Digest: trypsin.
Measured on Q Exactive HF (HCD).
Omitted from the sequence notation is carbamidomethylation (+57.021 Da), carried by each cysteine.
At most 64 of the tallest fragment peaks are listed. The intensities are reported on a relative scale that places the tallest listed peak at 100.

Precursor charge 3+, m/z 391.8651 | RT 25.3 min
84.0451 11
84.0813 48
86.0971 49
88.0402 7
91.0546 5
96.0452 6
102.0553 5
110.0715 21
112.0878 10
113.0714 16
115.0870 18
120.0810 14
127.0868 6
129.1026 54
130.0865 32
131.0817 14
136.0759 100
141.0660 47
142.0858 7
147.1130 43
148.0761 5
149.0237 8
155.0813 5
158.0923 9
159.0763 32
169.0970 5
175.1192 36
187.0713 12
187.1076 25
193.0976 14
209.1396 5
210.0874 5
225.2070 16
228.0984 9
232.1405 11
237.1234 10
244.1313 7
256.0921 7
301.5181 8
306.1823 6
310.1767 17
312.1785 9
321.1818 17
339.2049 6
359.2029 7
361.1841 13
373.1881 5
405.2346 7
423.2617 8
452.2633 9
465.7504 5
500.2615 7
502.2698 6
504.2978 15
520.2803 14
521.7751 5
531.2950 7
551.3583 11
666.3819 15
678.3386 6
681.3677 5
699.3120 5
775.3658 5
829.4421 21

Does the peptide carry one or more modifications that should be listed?
Negative.

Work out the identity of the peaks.
147.1130 y1 +K, 310.1767 y2 +Y, 423.2617 y3 +L, 551.3583 y4 +K, 666.3819 y5 +D, 829.4421 y6 +Y, 465.7504 y7²⁺ +T, 187.0713 b2 +AD, 129.1026 y1-H2O, 130.0865 y1-NH3, 159.0763 a2, 520.2803 YDKL internal, 84.0813 K-NH3 immonium, 86.0971 L/I immonium, 88.0402 D immonium, 136.0759 Y immonium

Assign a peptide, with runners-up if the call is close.
ADGTYDKLYK, firm, 99%

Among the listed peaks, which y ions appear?
y1, y2, y3, y4, y5, y6 and y7.

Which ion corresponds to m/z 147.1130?
The peak at m/z 147.1130 comes from y1, that is, the last residue (K), charge 1+.

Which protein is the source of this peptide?
ABC transporter substrate-binding protein (OGH68_34655, A0ABY6IIE9), residues 235 to 244.